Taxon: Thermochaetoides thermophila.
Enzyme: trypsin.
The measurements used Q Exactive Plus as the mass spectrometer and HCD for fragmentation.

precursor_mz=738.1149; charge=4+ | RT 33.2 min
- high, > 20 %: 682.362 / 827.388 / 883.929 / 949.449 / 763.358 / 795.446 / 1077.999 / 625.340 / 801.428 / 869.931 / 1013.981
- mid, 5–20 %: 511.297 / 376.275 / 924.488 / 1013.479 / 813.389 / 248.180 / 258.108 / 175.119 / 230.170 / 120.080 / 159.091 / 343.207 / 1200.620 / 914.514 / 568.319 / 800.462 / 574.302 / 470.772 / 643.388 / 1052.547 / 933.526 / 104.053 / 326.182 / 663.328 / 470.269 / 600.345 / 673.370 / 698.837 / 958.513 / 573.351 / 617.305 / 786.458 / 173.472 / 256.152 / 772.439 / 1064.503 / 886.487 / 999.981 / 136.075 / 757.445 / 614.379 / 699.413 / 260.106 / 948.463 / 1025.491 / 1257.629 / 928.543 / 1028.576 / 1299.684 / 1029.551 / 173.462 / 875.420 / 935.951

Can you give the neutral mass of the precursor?
2948.430 Da [(m/z − 1.00728) × 4].

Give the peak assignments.
175.12 is y1 +R; 343.21 is y3 +PA; 511.30 is y5 +PA; 256.15 is y5++; 568.32 is y6 +G; 625.34 is y7 +G; 682.36 is y8 +G; 795.45 is y9 +L; 924.49 is y10 +E; 1052.55 is y11 +Q; 663.33 is b5; 948.46 is b8 +AVD; 617.31 is b10++ +RE; 698.84 is b11++ +Y; 763.36 is b12++ +E; 827.39 is b13++ +Q; 883.93 is b14++ +L; 949.45 is b15++ +M; 1013.48 is b16++ +Q; 1078.00 is b17++ +E; 326.18 is y3-NH3; 875.42 is b14-NH3++; 258.11 is EQ internal; 260.11 is MQ internal; 104.05 is M immonium; 120.08 is F immonium; 136.08 is Y immonium; 230.17 is tag ion; 1013.98 is b16++ isotope

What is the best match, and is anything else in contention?
(+229.16)-FGGGDAVDREYEQLMQELGGGPAPAR
Estimated confidence: 0.99

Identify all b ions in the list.
b5, b8, b10, b11, b12, b13, b14, b15, b16 and b17.